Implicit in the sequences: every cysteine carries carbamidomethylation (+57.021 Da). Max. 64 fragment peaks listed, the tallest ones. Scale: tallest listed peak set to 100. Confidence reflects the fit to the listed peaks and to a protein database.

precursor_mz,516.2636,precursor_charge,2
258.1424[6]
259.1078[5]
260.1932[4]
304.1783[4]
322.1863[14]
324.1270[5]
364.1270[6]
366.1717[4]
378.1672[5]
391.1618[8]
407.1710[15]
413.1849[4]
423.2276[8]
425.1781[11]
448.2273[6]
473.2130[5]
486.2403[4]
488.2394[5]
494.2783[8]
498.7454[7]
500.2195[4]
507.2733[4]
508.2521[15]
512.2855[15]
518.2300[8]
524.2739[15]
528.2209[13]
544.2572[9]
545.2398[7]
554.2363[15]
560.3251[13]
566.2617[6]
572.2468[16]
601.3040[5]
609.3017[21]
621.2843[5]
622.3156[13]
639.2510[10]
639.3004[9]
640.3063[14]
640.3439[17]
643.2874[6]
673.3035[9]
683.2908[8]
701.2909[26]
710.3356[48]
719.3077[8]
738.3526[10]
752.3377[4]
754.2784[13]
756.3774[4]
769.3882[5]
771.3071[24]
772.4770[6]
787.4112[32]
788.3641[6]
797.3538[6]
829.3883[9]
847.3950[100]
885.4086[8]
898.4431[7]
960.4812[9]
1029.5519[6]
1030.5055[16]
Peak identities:
423.2276 y3 +FEK
524.2739 y4 +T
639.3004 y5 +D
710.3356 y6 +A
847.3950 y7 +H
960.4812 y8 +I
322.1863 b3 +AIH
508.2521 b5 +AD
609.3017 b6 +T
756.3774 b7 +F
885.4086 b8 +E
258.1424 y2-H2O
621.2843 y5-H2O
829.3883 y7-H2O
304.1783 b3-H2O
738.3526 b7-H2O
378.1672 internal-TFE
425.1781 internal-HADT
Interpretation: AIHADTFEK, confident
Modified residues: none
Calculated monoisotopic mass: 1030.5084 Da
Intensity explained: 41%
Stretches of unproven order: none

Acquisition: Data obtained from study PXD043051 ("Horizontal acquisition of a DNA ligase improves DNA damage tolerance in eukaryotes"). The sample analysed here came from Adineta vaga. Soluble protein extraction by Dounce lysis, dialysis, FASP tryptic digestion, nanoUHPLC (C18 25 cm) on timsTOF Pro (Bruker) nanoLC-MS/MS. The sample: material: whole animal soluble protein extract. Digestion: trypsin. The mass spectrometer was timsTOF Pro.